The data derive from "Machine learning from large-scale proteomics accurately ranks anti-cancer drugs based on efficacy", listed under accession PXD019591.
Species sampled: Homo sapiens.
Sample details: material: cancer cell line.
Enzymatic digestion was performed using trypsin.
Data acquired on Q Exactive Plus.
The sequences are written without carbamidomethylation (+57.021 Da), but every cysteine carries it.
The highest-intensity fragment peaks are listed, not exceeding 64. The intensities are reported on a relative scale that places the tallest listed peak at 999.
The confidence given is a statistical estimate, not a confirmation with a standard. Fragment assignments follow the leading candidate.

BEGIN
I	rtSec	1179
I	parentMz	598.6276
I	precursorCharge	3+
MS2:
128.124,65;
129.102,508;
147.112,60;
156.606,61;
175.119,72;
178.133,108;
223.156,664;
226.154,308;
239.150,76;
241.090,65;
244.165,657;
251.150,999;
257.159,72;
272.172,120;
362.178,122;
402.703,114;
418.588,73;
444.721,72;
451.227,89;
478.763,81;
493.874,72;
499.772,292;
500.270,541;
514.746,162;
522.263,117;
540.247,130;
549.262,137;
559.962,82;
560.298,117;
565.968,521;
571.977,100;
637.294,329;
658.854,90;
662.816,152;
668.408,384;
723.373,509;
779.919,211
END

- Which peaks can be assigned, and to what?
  {"y1-H2O": 129.102, "y1": 147.112, "a2": 223.156, "y2-H2O": 226.154, "y2": 244.165, "b2": 251.150, "QK internal": 257.159, "b3-H2O": 362.178, "b8-H2O^2+": 402.703, "b4": 451.227, "b10-H3PO4^2+": 514.746, "b5": 522.263, "prec-H3PO4^3+": 565.968, "b6": 637.294, "y13-H3PO4^2+": 658.854, "b13-H3PO4^2+": 662.816, "y6": 668.408, "y14-H3PO4^2+": 723.373, "y15-H3PO4^2+": 779.919}

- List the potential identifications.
  HLEAADKGHS(ph)PAQKPK
Confidence in the match: near certain, 99%